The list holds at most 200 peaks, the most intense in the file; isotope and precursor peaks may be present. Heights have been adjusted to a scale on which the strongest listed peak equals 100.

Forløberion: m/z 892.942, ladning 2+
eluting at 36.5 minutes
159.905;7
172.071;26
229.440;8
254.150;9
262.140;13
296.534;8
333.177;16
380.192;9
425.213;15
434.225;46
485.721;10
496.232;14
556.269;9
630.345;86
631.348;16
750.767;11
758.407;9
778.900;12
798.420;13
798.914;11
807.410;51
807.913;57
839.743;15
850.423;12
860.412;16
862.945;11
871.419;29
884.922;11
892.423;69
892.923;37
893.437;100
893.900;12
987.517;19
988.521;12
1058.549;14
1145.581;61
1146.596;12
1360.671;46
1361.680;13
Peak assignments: 172.07 [b1] | 254.15 [int(GPV)] | 262.14 [y2] | 333.18 [y3] | 425.21 [b4] | 434.23 [y4] | 630.35 [y6] | 631.35 [y6 13C] | 758.41 [y7] | 778.90 [y15 2+] | 807.41 [y16 2+] | 807.91 [y16 2+ 13C] | 987.52 [y9] | 988.52 [y9 13C] | 1058.55 [y10] | 1145.58 [y11] | 1360.67 [y13] | 1361.68 [y13 13C]
ID: [+43.0058]-QGPVSQSATQQPVTADK
Conf.: 99%
Modifications: carbamylation on the N-terminus | Matched intensity: 55% | Protein's organism: Homo sapiens | Precursor neutral mass: 1783.869 Da | Residues whose order the peaks leave open: P3-V4, S5-Q6, T9-Q10, P12-V13, D16-K17

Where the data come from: Sample source (organism): Homo sapiens. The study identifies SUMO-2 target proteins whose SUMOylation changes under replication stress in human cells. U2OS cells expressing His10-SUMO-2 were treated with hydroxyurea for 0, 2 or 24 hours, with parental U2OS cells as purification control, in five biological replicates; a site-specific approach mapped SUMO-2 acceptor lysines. Proteins were proteolysed with trypsin. Spectra were acquired by HCD fragmentation.